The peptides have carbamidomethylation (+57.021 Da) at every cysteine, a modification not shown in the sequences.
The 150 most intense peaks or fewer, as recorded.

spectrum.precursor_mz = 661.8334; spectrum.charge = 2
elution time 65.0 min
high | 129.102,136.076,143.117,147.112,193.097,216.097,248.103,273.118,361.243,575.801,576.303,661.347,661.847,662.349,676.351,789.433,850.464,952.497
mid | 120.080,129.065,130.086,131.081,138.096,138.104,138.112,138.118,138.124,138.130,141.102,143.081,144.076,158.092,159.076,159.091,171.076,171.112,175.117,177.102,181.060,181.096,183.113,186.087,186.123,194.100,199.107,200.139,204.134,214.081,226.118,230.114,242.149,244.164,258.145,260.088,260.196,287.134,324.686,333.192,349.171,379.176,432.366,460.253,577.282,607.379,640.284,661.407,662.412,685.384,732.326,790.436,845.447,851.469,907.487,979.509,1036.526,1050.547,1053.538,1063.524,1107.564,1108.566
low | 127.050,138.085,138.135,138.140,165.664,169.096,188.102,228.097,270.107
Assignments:
147.112: y1
349.171: y3
577.282: y5
676.351: y6
789.433: y7
952.497: y8
1053.538: y9
575.801: y10(2+)
270.107: b3
129.102: y1-H2O
130.086: y1-NH3
1036.526: y9-NH3
136.076: imm(Y)
576.303: y10(2+)+i
790.436: y7+i
Peptide: GDPTYLVVESDK (90%)
Modifications: none
Monoisotopic mass: 1321.6402 Da
Error: +9.1 ppm
Bonds covered: 8 of 11
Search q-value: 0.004
Observed mass: 1321.652 Da
Order taken from the database: G1-D2, V8-E9, S10-D11

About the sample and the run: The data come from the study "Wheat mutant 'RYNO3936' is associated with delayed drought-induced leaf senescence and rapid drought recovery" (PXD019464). The specimen is from Triticum aestivum. Sample details: material: leaf. Peptides were produced with trypsin as the protease. The data come from Orbitrap Fusion.